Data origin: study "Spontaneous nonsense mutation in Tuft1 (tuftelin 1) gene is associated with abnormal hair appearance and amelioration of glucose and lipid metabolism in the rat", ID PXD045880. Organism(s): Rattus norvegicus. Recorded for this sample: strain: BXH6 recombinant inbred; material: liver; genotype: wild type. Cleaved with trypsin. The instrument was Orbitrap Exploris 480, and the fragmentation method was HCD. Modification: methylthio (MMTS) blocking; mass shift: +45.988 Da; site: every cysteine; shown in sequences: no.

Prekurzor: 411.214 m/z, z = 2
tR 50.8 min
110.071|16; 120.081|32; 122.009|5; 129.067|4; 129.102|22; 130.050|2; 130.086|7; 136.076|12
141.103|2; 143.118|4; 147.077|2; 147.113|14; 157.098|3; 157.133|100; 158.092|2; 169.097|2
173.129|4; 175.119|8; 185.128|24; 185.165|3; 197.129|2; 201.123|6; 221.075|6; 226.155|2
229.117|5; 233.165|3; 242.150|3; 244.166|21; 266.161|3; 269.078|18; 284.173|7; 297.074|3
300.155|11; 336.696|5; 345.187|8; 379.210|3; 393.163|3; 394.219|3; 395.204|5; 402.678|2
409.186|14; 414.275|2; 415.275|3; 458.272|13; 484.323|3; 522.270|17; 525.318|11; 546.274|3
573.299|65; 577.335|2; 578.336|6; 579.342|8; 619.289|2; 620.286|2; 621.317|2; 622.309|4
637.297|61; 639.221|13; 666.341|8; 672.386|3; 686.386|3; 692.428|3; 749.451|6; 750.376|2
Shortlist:
1. ALDLSM[Oxidation]R (99%)
PTMs: oxidation on M6
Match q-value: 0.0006
Precursor neutral mass: 820.413 Da
Residues the ladder does not order: S5-M6
Matched peaks:
110.071|16 [unknown]; 120.081|32 [unknown]; 122.009|5 [unknown]; 129.067|4 [unknown]; 129.102|22 [unknown]; 130.050|2 [unknown]; 130.086|7 [unknown]; 136.076|12 [unknown]
141.103|2 [unknown]; 143.118|4 [unknown]; 147.077|2 [unknown]; 147.113|14 [unknown]; 157.098|3 [unknown]; 157.133|100 [a2]; 158.092|2 [y1-NH3]; 169.097|2 [unknown]
173.129|4 [unknown]; 175.119|8 [y1]; 185.128|24 [b2]; 185.165|3 [unknown]; 197.129|2 [unknown]; 201.123|6 [unknown]; 221.075|6 [unknown]; 226.155|2 [unknown]
229.117|5 [unknown]; 233.165|3 [unknown]; 242.150|3 [unknown]; 244.166|21 [unknown]; 266.161|3 [unknown]; 269.078|18 [unknown]; 284.173|7 [unknown]; 297.074|3 [unknown]
300.155|11 [b3]; 336.696|5 [unknown]; 345.187|8 [y3-CH4SO]; 379.210|3 [unknown]; 393.163|3 [unknown]; 394.219|3 [unknown]; 395.204|5 [unknown]; 402.678|2 [unknown]
409.186|14 [y3]; 414.275|2 [unknown]; 415.275|3 [unknown]; 458.272|13 [y4-CH4SO]; 484.323|3 [unknown]; 522.270|17 [y4]; 525.318|11 [unknown]; 546.274|3 [unknown]
573.299|65 [y5-CH4SO]; 577.335|2 [unknown]; 578.336|6 [unknown]; 579.342|8 [unknown]; 619.289|2 [y5-H2O]; 620.286|2 [unknown]; 621.317|2 [unknown]; 622.309|4 [unknown]
637.297|61 [y5]; 639.221|13 [unknown]; 666.341|8 [unknown]; 672.386|3 [unknown]; 686.386|3 [y6-CH4SO]; 692.428|3 [unknown]; 749.451|6 [unknown]; 750.376|2 [y6]